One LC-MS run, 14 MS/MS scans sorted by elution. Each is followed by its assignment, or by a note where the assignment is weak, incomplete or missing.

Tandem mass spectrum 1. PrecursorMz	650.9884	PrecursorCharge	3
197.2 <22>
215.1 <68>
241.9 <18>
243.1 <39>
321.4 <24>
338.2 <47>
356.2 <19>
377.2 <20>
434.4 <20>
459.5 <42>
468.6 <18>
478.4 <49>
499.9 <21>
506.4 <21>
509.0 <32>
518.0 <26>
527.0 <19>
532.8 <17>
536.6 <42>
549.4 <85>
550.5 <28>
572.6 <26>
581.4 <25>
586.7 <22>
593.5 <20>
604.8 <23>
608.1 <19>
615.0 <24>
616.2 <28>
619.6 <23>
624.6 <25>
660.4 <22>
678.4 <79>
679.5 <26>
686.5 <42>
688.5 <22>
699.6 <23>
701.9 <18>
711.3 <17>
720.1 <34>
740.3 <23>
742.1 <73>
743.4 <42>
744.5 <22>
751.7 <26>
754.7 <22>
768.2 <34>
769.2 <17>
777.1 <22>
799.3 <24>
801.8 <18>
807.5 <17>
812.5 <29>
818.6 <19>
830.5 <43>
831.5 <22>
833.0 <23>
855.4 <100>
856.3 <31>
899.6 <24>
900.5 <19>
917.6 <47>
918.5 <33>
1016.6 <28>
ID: ELLIGNEKVSSGHATTTR + a calcium ion in place of two protons (+37.947 Da) (site open) (prob. 0.90)
Peak labels: 215.1 [a2], 243.1 [b2], 356.2 [b3], 377.2 [y3], 459.5 [y9^2+], 468.6 [b8^2+ or b13^3+], 478.4 [y4], 509.0 [y10^2+], 518.0 [b9^2+], 549.4 [y5], 550.5 [y5 M+1], 604.8 [b11^2+], 686.5 [y6], 701.9 [b13^2+], 742.1 [y14^2+], 743.4 [y7], 744.5 [y7 M+1], 807.5 [b7], 812.5 [y8-H2O], 830.5 [y8], 831.5 [y8 M+1], 855.4 [y16^2+], 917.6 [y9], 918.5 [y9 M+1], 1016.6 [y10]

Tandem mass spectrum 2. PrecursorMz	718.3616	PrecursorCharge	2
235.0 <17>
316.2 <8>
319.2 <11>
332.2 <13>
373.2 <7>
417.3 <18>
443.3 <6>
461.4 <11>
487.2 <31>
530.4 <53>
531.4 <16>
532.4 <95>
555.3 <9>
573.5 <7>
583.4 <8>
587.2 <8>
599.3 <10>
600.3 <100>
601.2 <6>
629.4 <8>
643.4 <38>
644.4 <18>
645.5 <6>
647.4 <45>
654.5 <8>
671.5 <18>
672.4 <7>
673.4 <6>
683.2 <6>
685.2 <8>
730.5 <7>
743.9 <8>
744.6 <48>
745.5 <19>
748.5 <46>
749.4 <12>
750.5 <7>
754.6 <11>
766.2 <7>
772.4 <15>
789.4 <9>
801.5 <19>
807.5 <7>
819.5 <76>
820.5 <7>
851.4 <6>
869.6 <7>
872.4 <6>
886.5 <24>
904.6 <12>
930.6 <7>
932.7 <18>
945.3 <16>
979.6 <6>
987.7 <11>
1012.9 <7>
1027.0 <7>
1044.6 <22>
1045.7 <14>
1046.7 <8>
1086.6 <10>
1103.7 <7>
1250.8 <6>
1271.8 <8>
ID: QGFGNIATN(deam)AEGKK (prob. 0.99)
Mods: deamidation on N9; Error: -1.2 ppm; Matched intensity: 59%
Peak labels: 316.2 [b3-NH3], 332.2 [y3], 373.2 [b4-NH3], 443.3 [y4-H2O], 461.4 [y4], 487.2 [b5-NH3], 532.4 [y5], 599.3 [b6-H2O], 600.3 [b6-NH3], 601.2 [b6-NH3 M+1], 629.4 [y6-H2O], 647.4 [y6], 654.5 [y13^2+], 671.5 [b7-NH3], 672.4 [b7-NH3 M+1], 730.5 [y7-H2O], 748.5 [y7], 749.4 [y7 M+1], 772.4 [b8-NH3], 789.4 [b8], 801.5 [y8-H2O], 819.5 [y8], 820.5 [y8 M+1], 886.5 [b9-H2O], 904.6 [b9], 932.7 [y9], 1086.6 [b11-H2O or y11-NH3], 1103.7 [y11], 1250.8 [y12], 1271.8 [b13-H2O]

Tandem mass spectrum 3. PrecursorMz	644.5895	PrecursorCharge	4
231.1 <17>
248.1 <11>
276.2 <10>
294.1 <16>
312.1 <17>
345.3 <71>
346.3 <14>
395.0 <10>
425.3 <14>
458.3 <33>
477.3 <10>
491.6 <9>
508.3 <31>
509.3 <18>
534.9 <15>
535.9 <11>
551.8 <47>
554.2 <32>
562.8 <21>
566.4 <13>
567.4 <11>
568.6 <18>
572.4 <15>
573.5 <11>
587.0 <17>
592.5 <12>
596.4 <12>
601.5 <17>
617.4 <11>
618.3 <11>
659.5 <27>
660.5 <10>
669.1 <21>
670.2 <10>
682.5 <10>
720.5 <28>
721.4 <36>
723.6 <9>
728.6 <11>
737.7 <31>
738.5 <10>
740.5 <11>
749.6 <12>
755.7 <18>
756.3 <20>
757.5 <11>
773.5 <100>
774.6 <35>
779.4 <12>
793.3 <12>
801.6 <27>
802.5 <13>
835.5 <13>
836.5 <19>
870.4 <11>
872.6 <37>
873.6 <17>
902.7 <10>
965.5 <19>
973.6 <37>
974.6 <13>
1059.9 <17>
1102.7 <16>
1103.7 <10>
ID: SSHLEKHQLYIHETVNSNIPTK (prob. 0.99)
Mods: none; Error: +3.8 ppm; Matched intensity: 49%
Peak labels: 248.1 [y2], 312.1 [b3], 345.3 [y3], 425.3 [b4], 458.3 [y4], 551.8 [y10^2+], 554.2 [b5], 572.4 [y5], 659.5 [y6], 660.5 [y6 M+1], 682.5 [b6], 728.6 [b12-H2O^2+], 737.7 [b12^2+], 773.5 [y7], 774.6 [y7 M+1], 872.6 [y8], 873.6 [y8 M+1], 973.6 [y9], 974.6 [y9 M+1], 1059.9 [b18^2+], 1102.7 [y10], 1103.7 [y10 M+1]

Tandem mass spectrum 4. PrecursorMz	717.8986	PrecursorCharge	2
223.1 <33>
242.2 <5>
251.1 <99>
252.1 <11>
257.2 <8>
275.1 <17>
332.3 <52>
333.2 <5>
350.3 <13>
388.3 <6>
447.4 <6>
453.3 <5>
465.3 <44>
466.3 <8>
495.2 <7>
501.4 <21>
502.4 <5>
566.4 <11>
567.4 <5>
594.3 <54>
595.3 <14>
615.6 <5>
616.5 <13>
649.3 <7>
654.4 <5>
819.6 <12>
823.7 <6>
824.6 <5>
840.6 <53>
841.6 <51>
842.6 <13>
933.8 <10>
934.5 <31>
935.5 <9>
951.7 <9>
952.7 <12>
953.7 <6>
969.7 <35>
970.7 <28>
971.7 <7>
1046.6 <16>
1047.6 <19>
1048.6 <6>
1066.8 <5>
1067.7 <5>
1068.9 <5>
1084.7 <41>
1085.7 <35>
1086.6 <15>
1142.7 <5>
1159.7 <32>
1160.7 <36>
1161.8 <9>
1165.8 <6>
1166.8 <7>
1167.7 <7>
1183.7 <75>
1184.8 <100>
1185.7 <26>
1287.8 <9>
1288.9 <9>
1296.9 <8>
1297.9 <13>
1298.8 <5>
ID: HLVDEPQN(deam)LIKK (prob. 0.95)
Mods: deamidation on N8; Error: -3.6 ppm; Matched intensity: 66%
Peak labels: 223.1 [a2], 251.1 [b2], 257.2 [y2-H2O], 275.1 [y2], 332.3 [b3-H2O], 350.3 [b3], 388.3 [y3], 447.4 [b4-H2O], 465.3 [b4], 466.3 [b4 M+1], 501.4 [y4], 502.4 [y4 M+1], 566.4 [a5], 594.3 [b5], 595.3 [b5 M+1], 616.5 [y5], 819.6 [b7], 841.6 [y7], 842.6 [y7 M+1], 934.5 [b8], 935.5 [b8 M+1], 952.7 [y8-H2O], 1047.6 [b9], 1048.6 [b9 M+1], 1067.7 [y9-H2O], 1085.7 [y9], 1086.6 [y9 M+1], 1142.7 [b10-H2O], 1160.7 [b10], 1161.8 [b10 M+1], 1166.8 [y10-H2O], 1184.8 [y10], 1185.7 [y10 M+1], 1288.9 [b11], 1297.9 [y11], 1298.8 [y11 M+1]

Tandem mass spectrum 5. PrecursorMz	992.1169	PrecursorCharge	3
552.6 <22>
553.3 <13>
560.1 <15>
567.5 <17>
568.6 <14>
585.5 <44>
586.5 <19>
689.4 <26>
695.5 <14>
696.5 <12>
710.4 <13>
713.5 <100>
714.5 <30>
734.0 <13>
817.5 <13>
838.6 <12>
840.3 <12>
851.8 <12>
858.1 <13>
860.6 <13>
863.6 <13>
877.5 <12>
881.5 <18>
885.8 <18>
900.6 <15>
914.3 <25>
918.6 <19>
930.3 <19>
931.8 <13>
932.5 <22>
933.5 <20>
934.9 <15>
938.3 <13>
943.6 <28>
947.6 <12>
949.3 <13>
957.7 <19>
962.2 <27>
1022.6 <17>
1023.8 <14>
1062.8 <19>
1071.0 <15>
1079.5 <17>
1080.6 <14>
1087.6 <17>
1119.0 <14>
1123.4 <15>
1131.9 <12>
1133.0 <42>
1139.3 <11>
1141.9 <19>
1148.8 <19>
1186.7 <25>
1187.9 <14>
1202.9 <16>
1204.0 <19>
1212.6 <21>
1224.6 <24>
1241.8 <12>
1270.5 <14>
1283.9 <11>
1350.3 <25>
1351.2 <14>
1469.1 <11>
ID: YIC(cam)DHQDALSSKLKEC(cam)C(cam)DKPVLEK, carrying a calcium ion in place of two protons (+37.947 Da) at an undetermined site (prob. 0.40)
Peak labels: 567.5 [y5-H2O], 585.5 [y5], 586.5 [y5 M+1], 689.4 [b5], 713.5 [y6], 714.5 [y6 M+1], 817.5 [b6], 914.3 [b15^2+], 930.3 [y15^2+], 932.5 [b7], 1131.9 [b18^2+], 1148.8 [y9], 1186.7 [b10-NH3 or b19-H2O^2+]

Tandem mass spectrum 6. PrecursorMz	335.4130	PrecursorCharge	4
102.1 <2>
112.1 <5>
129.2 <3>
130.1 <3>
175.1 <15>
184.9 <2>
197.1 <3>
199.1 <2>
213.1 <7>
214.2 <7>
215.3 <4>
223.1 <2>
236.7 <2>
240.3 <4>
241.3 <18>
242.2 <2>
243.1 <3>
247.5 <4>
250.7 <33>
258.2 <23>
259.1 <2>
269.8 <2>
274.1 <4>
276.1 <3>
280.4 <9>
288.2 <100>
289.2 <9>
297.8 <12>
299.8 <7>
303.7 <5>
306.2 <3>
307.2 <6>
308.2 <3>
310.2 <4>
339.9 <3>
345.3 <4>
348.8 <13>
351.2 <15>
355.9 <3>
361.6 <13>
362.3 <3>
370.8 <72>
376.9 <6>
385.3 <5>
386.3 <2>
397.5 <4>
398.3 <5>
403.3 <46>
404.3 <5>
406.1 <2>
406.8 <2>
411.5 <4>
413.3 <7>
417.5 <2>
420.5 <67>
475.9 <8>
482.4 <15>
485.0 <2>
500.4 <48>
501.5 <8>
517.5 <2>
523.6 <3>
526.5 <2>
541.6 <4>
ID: TRLESDVPDLR and a calcium ion in place of two protons (+37.947 Da), position not fixed by the fragments (prob. 0.90)
Peak labels: 175.1 [y1], 250.7 [b4^2+ or y4^2+], 258.2 [b2], 288.2 [y2], 361.6 [b6-H2O^2+], 370.8 [b6^2+], 403.3 [y3], 404.3 [y3 M+1], 420.5 [y7^2+ or b7^2+], 475.9 [y8-H2O^2+], 482.4 [b4-H2O or y4-H2O], 500.4 [y4 or b4]

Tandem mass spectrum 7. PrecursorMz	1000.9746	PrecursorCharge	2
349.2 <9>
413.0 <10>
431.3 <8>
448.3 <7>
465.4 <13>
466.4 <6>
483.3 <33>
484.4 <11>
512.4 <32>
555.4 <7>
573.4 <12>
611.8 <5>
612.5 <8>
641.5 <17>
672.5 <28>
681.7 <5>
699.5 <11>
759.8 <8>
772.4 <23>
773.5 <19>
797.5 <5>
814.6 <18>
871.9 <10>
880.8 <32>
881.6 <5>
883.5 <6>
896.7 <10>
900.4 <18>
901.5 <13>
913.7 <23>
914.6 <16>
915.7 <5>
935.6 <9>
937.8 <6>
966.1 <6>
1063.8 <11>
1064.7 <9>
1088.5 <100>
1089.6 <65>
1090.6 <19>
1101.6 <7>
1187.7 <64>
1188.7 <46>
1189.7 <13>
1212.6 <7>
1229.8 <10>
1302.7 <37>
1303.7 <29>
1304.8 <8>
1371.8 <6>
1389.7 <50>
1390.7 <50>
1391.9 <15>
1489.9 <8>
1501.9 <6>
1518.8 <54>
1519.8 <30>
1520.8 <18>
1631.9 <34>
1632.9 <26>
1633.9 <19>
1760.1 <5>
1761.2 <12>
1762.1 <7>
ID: IQKLESDVSTQMEYC(pam)R (prob. 0.75)
Peak labels: 349.2 [y2], 465.4 [b4-H2O], 483.3 [b4], 484.4 [b4 M+1], 512.4 [y3], 612.5 [b5], 641.5 [y4], 699.5 [b6], 772.4 [y5], 797.5 [b7-NH3], 814.6 [b7], 880.8 [y14^2+], 883.5 [y6-NH3], 896.7 [b8-NH3], 900.4 [y6], 901.5 [y6 M+1], 913.7 [b8], 914.6 [b8 M+1], 935.6 [y15-H2O^2+], 1088.5 [y8], 1089.6 [y8 M+1], 1101.6 [b10], 1187.7 [y9], 1188.7 [y9 M+1], 1229.8 [b11], 1302.7 [y10], 1303.7 [y10 M+1], 1371.8 [y11-H2O], 1389.7 [y11], 1390.7 [y11 M+1], 1489.9 [b13], 1518.8 [y12], 1519.8 [y12 M+1], 1631.9 [y13], 1632.9 [y13 M+1], 1760.1 [y14]

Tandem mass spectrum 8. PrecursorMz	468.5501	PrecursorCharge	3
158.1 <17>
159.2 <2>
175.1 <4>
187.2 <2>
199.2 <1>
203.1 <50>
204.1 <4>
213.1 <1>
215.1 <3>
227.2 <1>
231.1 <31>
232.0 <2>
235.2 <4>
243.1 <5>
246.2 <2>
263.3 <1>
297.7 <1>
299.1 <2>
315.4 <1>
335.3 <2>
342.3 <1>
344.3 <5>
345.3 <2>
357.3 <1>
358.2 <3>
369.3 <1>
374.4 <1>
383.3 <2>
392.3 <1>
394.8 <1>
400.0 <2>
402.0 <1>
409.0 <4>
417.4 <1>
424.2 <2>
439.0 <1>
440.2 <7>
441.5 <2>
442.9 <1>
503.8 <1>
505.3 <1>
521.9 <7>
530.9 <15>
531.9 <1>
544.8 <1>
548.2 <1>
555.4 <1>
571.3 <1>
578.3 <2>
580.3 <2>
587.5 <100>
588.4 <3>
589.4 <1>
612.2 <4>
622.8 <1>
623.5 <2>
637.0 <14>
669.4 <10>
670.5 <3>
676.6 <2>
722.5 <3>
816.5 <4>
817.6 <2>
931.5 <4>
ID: MVLEN(deam)FGGDGHAR (prob. 0.98)
Mods: deamidation on N5; Error: -1.1 ppm; Matched intensity: 77%
Peak labels: 158.1 [y1-NH3], 175.1 [y1], 203.1 [a2], 231.1 [b2], 335.3 [y7^2+], 344.3 [b3], 409.0 [y8^2+], 440.2 [y4], 521.9 [y10-H2O^2+], 530.9 [y10^2+], 587.5 [y11^2+], 612.2 [y6], 637.0 [y12^2+], 669.4 [y7], 670.5 [y7 M+1], 816.5 [y8], 817.6 [y8 M+1], 931.5 [y9]

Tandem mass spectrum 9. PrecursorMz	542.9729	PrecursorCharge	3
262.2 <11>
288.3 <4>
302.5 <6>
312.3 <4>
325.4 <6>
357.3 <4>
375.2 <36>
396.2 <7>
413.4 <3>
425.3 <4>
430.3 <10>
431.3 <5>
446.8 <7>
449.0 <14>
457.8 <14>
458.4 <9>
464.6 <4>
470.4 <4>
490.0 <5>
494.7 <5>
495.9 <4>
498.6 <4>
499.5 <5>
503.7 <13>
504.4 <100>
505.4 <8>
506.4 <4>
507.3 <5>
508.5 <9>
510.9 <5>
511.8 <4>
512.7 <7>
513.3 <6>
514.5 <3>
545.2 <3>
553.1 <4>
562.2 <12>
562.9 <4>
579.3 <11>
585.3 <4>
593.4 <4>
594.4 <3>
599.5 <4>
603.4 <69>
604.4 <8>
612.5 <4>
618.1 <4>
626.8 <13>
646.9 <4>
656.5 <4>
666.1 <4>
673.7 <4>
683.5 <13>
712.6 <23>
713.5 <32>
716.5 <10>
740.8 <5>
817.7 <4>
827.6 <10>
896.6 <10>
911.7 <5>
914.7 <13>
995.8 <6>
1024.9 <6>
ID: KAPQ(deam)VSTPTLVEISR (prob. 0.70)
Peak labels: 262.2 [y2], 375.2 [y3], 449.0 [y8-H2O^2+], 457.8 [y8^2+], 504.4 [y4], 505.4 [y4 M+1], 507.3 [b5-H2O], 508.5 [y9^2+], 562.2 [b11^2+], 603.4 [y5], 604.4 [y5 M+1], 612.5 [b6], 626.8 [b12^2+], 666.1 [y12^2+], 683.5 [b13^2+], 713.5 [b7], 716.5 [y6], 911.7 [b9], 914.7 [y8]

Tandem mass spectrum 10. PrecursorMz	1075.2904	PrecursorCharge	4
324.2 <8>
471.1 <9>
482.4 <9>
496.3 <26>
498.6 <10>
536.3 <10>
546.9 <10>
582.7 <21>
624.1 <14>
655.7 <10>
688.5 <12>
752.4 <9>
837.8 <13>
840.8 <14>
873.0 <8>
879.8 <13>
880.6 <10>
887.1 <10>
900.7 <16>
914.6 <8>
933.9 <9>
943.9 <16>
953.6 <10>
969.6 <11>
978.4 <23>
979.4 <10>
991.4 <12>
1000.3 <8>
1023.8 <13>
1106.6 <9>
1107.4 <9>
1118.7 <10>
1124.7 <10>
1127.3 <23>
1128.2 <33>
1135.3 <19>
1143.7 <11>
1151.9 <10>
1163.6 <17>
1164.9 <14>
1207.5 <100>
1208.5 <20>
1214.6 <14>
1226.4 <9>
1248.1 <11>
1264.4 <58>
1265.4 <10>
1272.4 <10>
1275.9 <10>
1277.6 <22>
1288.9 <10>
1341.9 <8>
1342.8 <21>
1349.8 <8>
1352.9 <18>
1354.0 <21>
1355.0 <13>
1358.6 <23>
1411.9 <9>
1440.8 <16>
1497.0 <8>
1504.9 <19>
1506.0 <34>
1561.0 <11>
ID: KPPDADGC(pam)LHADPDLGVLC(cam)PTGC(cam)QLQDTLVKQERPVRK (prob. 0.30)
Peak labels: 482.4 [y4-NH3], 624.1 [b6], 655.7 [y5], 752.4 [b14^2+], 887.1 [b17^2+], 1127.3 [y19^2+], 1207.5 [y20^2+], 1341.9 [y23^2+], 1342.8 [b25-H2O^2+], 1354.0 [y11], 1355.0 [y11 M+1], 1358.6 [y36^3+]

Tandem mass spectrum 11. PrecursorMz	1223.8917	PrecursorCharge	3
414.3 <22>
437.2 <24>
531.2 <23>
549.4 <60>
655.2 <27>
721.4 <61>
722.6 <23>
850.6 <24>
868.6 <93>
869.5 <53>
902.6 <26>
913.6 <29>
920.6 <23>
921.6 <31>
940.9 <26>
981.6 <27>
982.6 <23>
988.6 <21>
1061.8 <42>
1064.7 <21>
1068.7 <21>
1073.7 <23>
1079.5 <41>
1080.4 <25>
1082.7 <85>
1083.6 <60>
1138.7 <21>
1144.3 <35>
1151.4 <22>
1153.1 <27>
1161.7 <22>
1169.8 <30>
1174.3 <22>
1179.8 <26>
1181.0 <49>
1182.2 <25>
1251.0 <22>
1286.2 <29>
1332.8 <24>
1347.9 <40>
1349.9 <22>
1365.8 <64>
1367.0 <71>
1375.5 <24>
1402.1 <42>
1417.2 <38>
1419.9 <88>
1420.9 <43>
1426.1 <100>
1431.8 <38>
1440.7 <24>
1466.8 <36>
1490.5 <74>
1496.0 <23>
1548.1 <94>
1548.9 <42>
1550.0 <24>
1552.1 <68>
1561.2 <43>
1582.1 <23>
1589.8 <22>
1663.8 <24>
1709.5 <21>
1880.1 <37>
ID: ELTEFAKTC(cam)VADESHAGC(cam)DKSLHTLFGDELC(cam)K via the M+1 peak (prob. 0.99)
Mods: carbamidomethylation on C9, carbamidomethylation on C18 and carbamidomethylation on C31; Matched intensity: 53%
Peak labels: 549.4 [y4], 721.4 [y6], 850.6 [y7-H2O], 868.6 [y7], 869.5 [y7 M+1], 902.6 [b8-H2O], 920.6 [b8], 940.9 [y16^2+], 981.6 [y8], 1061.8 [b19^2+], 1064.7 [y9-H2O], 1082.7 [y9], 1083.6 [y9 M+1], 1161.7 [b10-H2O], 1179.8 [b10], 1181.0 [y31^3+], 1332.8 [y11], 1365.8 [b12], 1375.5 [y24^2+], 1419.9 [y12], 1420.9 [y12 M+1], 1426.1 [y25^2+], 1548.1 [y13], 1548.9 [y13 M+1], 1552.1 [b28-H2O^2+], 1880.1 [y16]

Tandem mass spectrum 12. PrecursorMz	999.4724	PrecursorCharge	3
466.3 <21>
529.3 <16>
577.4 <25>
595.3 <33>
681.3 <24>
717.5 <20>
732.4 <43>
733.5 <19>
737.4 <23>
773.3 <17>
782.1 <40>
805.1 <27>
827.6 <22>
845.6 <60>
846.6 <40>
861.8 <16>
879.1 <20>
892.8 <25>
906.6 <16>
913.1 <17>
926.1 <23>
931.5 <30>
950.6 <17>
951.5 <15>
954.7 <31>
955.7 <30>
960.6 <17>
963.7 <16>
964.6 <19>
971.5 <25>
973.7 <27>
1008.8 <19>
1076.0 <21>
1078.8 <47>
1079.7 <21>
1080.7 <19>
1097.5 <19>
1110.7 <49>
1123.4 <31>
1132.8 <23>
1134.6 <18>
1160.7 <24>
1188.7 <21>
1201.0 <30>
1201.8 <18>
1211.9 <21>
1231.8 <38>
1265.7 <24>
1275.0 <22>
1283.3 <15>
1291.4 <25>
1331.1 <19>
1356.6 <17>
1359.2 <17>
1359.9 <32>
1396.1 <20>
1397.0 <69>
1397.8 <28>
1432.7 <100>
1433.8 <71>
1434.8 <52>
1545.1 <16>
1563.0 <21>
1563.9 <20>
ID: GNLEDFFHRN(deam)SDGFFTHKLHEFDGK via the M+1 peak (prob. 0.70) / GNLEDFFHRNSDGFFTHKLHEFDGK via the M+2 peak (prob. 0.10) / GN(deam)LEDFFHRNSDGFFTHKLHEFDGK via the M+1 peak (prob. 0.05)
Peak labels, taking the likeliest candidate: 466.3 [y4], 529.3 [b5], 577.4 [y5-H2O], 595.3 [y5], 717.5 [b12^2+], 732.4 [y6], 733.5 [y6 M+1], 782.1 [y13^2+], 827.6 [y7-H2O], 845.6 [y7], 846.6 [y7 M+1], 861.8 [y21^3+], 960.6 [b8], 973.7 [y8], 1110.7 [y9], 1132.8 [b19^2+], 1160.7 [y19^2+], 1201.0 [b20^2+], 1211.9 [y10], 1231.8 [b10], 1265.7 [b21^2+], 1397.0 [b23^2+], 1563.0 [y13], 1563.9 [y13 M+1]

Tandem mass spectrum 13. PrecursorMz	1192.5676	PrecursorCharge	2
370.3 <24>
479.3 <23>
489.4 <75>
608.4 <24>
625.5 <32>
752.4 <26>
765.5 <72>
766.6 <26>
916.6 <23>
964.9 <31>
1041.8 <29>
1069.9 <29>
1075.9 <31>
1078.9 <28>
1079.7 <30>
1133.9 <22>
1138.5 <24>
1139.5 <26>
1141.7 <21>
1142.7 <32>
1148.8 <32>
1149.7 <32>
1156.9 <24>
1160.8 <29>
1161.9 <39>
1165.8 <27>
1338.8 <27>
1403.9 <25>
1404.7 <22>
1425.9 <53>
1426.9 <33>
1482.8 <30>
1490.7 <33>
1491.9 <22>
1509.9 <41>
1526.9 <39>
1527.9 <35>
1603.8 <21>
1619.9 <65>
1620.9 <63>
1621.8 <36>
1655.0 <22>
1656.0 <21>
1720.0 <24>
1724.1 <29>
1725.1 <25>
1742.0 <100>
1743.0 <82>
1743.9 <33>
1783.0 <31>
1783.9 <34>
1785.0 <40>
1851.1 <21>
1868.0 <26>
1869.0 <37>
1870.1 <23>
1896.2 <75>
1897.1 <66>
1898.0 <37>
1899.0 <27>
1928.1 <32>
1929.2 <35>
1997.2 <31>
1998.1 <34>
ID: unassigned

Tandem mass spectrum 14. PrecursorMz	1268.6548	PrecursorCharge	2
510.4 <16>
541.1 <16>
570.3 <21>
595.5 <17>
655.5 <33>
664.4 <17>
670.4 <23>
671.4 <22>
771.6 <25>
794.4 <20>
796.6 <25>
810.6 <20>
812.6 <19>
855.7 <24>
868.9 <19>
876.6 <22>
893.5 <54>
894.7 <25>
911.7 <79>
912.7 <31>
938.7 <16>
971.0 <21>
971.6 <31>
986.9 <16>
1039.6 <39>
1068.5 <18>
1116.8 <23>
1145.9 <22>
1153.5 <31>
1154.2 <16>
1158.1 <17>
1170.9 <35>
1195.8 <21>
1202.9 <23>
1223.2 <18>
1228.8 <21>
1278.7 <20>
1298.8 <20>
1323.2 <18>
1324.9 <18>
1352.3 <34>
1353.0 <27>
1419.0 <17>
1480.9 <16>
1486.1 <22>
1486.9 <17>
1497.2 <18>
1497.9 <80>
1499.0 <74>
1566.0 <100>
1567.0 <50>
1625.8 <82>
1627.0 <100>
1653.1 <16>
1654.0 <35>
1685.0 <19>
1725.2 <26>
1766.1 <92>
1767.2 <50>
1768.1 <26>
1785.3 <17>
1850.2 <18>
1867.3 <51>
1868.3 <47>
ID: LQESGPSLVKPSQTLSLTC(cam)TVSGF (prob. 0.90)
Mods: carbamidomethylation on C19; Error: +2.4 ppm; Matched intensity: 53%
Peak labels: 510.4 [y5], 595.5 [b6-NH3], 670.4 [y6], 771.6 [y7], 812.6 [b8], 893.5 [b9-H2O], 911.7 [b9], 912.7 [b9 M+1], 971.6 [y9], 1039.6 [b10], 1195.8 [a12], 1480.9 [y14-NH3], 1497.9 [y14], 1499.0 [y14 M+1], 1566.0 [b15], 1567.0 [b15 M+1], 1625.8 [y15], 1627.0 [y15 M+1], 1653.1 [b16], 1725.2 [y16], 1766.1 [b17], 1767.2 [b17 M+1], 1850.2 [b18-NH3]

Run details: Origin (species): Ovis aries. Conditions of this sample: strain: Ile-de-France; material: granulosa cells from preovulatory follicles; fraction: gel band 2. Proteolytic enzyme: trypsin. What were the spectra measured on? LTQ Orbitrap Velos. Fragment tolerance: 0.5 m/z.